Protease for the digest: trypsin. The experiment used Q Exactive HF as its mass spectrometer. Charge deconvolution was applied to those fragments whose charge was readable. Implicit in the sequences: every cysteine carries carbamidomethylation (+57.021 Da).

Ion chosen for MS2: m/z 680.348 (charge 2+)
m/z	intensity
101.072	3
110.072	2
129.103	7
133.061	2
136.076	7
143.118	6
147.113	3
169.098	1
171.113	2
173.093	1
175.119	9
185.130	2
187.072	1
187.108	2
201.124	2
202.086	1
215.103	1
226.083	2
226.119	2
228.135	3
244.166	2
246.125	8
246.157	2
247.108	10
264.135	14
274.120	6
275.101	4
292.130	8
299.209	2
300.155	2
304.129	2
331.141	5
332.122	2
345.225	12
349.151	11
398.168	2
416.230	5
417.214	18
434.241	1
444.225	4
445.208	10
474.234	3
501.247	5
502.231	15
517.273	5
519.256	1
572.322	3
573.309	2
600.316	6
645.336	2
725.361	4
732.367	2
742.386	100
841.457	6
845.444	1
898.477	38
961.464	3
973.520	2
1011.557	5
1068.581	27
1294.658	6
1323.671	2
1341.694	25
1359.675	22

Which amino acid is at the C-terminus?
Arginine, R.

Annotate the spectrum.
a1 at 101.072 | Imm-Y at 136.076 | internal GI-CO at 143.118 | internal GI at 171.113 | y1 at 175.119 | internal DV-CO at 187.108 | internal DV at 215.103 | internal PQ at 226.119 | internal GIG at 228.135 | y2 at 246.157 | a2 at 264.135 | b2-H2O at 274.120 | b2-NH3 at 275.101 | b2 at 292.130 | b3-H2O at 331.141 | b3-NH3 at 332.122 | y3 at 345.225 | b3 at 349.151 | internal PQGD at 398.168 | b4-H2O at 444.225 | b4-NH3 at 445.208 | b5-H2O at 501.247 | b5-NH3 at 502.231 | y5 at 517.273 | b5 at 519.256 | b6-H2O at 600.316 | y6 at 645.336 | y7-NH3 at 725.361 | y7 at 742.386 | y8 at 841.457 | y9 at 898.477 | y10 at 1011.557 | y11 at 1068.581

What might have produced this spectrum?
QYGIGVPQGDVAR
Estimated confidence: 0.90
Close rivals: none

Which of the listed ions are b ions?
b2, b3 and b5.